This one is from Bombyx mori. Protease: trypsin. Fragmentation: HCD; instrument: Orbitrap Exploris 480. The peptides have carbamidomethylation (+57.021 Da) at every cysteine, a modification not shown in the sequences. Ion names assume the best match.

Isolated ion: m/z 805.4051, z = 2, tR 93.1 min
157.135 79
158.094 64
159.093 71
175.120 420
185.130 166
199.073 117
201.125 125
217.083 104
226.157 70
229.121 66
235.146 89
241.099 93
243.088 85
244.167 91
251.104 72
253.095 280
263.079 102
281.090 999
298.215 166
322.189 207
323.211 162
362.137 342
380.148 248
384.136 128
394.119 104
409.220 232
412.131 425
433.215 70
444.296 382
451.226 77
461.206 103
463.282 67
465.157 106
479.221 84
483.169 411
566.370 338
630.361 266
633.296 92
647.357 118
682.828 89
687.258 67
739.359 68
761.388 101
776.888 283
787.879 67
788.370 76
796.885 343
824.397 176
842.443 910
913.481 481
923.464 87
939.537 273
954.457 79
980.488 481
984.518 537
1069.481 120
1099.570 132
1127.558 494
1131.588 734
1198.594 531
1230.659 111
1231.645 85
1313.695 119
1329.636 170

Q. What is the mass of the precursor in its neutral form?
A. The m/z less the proton mass (1.00728), all multiplied by 2, is 1608.796 Da.

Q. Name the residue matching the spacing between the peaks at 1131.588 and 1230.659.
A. The gap comes to 99.071. The residue that fits is valine (V), residue mass 99.068.

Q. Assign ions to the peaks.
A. y1-NH3+ (158.09) | y1+ (175.12) | b2-H2O+ (199.07) | b2+ (217.08) | b3-H2O+ (362.14) | b3+ (380.15) | y4+ (444.30) | a4+ (451.23) | b4-H2O+ (461.21) | b4+ (479.22) | y6+ (630.36) | parent-NH3++ (796.89) | y8+ (842.44) | y9+ (913.48) | y10+ (984.52) | y11+ (1131.59) | y12+ (1230.66)

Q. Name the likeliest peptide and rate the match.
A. ESYVFAAPDADGVIR
Conf.: confident, 99%
Other possibilities: nothing close

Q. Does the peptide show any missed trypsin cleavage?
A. No missed cleavages.